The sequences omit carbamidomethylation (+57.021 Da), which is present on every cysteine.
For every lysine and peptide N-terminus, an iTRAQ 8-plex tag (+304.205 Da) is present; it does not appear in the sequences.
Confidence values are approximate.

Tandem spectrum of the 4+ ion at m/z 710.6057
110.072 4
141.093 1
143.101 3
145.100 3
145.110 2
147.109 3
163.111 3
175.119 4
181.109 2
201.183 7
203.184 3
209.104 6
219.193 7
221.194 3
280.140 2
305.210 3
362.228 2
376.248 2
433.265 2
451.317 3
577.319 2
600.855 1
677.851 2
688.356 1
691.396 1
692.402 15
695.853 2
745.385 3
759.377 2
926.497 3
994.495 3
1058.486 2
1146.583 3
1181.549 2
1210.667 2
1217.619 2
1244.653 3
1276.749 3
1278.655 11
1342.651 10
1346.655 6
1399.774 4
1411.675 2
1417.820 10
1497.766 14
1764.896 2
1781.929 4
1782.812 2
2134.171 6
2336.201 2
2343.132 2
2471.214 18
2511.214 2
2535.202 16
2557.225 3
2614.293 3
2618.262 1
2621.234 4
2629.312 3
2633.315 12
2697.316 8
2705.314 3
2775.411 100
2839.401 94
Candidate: GASGPAGVRGPNGDAGRP(ox)GEP(ox)GLM(ox)GPR
Posterior probability: 35%
Alternative assignments: none of these (prob. 65%)
Observed mass: 2838.394 Da
Peak labels: y1 at 175.12 | y7 at 759.38 | y10 at 1058.49 | y13 at 1342.65 | y18 at 1782.81 | b1 at 362.23 | b2 at 433.27 | b4 at 577.32 | b14 at 1497.77 | b17 at 1781.93 | b24 at 2511.21 | y10-CH4SO at 994.50 | y13-CH4SO at 1278.66 | y25-CH4SO at 2343.13 | b17-NH3 at 1764.90 | p at 2839.40 | intact tag at 305.21

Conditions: Material from Homo sapiens was analysed. Enzymatic digestion was performed using trypsin. Measurements were performed with Q Exactive as the instrument. Processing: isotope clusters collapsed and converted to charge 1; other peaks left as measured.